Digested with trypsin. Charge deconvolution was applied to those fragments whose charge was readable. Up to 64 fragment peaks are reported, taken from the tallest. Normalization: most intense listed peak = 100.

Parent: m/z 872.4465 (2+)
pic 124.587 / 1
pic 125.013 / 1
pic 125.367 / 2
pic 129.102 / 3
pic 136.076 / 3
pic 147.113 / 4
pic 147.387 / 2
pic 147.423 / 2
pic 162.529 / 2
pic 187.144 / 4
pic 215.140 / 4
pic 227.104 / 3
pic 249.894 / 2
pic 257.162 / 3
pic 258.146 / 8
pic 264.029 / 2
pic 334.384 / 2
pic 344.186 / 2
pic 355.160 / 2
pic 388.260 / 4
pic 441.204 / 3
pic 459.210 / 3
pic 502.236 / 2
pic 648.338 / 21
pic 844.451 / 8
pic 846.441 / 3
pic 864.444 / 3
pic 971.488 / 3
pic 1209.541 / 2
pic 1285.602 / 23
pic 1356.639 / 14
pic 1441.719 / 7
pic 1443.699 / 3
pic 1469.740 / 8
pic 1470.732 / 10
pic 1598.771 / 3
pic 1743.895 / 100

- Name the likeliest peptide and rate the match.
  TLEDIARGDAQDALQK - confident

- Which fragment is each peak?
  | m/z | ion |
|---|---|
| 129.10 | y1-H2O |
| 147.11 | y1 |
| 187.14 | a2 |
| 215.14 | b2 |
| 257.16 | y2-H2O |
| 258.15 | y2-NH3 |
| 344.19 | b3 |
| 388.26 | y3 |
| 441.20 | b4-H2O |
| 459.21 | b4 |
| 971.49 | b9 |
| 1285.60 | b12 |
| 1356.64 | b13 |
| 1469.74 | b14 |
| 1470.73 | b14 M+1 |
| 1743.90 | prec |

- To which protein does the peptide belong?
  NFX1-type zinc finger-containing protein 1-like (LOC113498514, A0A7E5W1E6, Trichoplusia ni), residues 103 to 118; number of other genes with the same peptide: 1.

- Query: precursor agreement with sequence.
  The deviation from the calculated m/z of 872.4472 is -0.8 ppm.